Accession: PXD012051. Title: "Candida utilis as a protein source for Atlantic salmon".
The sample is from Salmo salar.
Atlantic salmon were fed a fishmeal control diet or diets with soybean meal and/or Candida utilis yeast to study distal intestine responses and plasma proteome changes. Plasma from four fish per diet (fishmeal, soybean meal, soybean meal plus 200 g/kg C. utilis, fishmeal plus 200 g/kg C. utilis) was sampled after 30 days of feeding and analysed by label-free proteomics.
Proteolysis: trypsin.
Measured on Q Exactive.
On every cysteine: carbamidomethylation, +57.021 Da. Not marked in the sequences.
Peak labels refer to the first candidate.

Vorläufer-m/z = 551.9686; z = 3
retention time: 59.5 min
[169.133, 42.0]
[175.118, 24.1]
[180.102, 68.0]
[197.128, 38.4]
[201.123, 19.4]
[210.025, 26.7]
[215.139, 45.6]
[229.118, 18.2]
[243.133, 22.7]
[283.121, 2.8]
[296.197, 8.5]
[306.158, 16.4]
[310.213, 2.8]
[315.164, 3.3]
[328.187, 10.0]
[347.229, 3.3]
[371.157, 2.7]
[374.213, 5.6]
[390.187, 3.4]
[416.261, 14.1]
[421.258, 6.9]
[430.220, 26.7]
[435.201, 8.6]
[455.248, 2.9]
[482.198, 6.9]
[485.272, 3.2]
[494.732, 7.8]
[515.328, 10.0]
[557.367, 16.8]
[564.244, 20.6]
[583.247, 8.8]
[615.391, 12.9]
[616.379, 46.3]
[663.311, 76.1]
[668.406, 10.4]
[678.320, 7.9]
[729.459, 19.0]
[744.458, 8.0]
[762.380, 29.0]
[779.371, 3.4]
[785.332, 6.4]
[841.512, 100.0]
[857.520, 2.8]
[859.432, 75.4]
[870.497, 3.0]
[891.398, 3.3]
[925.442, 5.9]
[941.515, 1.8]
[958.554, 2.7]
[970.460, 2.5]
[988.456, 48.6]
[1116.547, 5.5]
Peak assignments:
ion	m/z
y5+	616.379
y1+	175.118
y6+	729.459
y3+	416.261
y4+	515.328
b5+	583.247
b6-H2O+	678.320
b4+	482.198
b8+	925.442
b7-H2O+	779.371
b7-H2O++	390.187
y7+	857.520
b5-H2O++	283.121
y8+	958.554
Interpretation: HSQETLTQITVLQR
Estimated confidence: 99%
Competing matches: -
Elemental formula: C70H120N22O24
Monoisotopic mass: 1652.8846 Da
Intensity explained: 16%
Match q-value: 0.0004
Protein match: Leucine-rich repeat-containing protein DDB_G0290503 isoform X1 (LOC106569441, A0ABM3CUI0)
Protein positions: 238-251
Species: Salmo salar
Measured neutral mass: 1652.884 Da
Cleavage: one end was not made by the enzyme
Residues the ladder does not order: H1-E4, L12-Q13